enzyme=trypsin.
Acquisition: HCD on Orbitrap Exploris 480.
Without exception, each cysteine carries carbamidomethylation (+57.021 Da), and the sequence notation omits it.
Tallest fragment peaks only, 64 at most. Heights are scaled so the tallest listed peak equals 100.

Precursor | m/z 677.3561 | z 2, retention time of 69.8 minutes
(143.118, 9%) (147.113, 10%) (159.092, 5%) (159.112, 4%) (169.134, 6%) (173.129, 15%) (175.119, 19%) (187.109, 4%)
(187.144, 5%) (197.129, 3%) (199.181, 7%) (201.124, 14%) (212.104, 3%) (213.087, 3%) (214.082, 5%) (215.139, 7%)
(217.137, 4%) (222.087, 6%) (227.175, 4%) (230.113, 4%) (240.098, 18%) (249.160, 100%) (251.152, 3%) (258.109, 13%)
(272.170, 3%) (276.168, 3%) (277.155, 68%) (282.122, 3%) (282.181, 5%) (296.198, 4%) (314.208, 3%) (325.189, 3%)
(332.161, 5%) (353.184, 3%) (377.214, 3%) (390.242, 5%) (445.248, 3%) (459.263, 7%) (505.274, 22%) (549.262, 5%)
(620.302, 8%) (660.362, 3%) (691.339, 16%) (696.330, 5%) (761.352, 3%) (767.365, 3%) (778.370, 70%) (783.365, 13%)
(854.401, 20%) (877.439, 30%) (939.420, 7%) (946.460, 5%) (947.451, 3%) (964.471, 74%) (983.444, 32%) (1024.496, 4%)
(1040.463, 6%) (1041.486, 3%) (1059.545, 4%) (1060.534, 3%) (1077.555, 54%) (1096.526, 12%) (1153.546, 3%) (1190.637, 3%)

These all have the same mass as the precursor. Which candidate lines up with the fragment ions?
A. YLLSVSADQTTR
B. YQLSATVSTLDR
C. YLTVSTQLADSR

Candidate A.

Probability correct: 99%
Labelled peaks: 159.112 [internal SV-CO], 173.129 [internal LS-CO], 175.119 [y1], 187.109 [internal SV], 199.181 [internal LL-CO], 201.124 [internal LS], 212.104 [internal QT-H2O], 227.175 [internal LL], 230.113 [internal QT], 249.160 [a2], 276.168 [y2], 277.155 [b2], 296.198 [internal LLS-H2O], 314.208 [internal LLS], 377.214 [y3], 390.242 [b3], 459.263 [b4-H2O], 505.274 [y4], 620.302 [y5], 691.339 [y6], 778.370 [y7], 877.439 [y8], 946.460 [y9-H2O], 947.451 [y9-NH3], 964.471 [y9], 1059.545 [y10-H2O], 1060.534 [b10-H2O], 1077.555 [y10], 1190.637 [y11]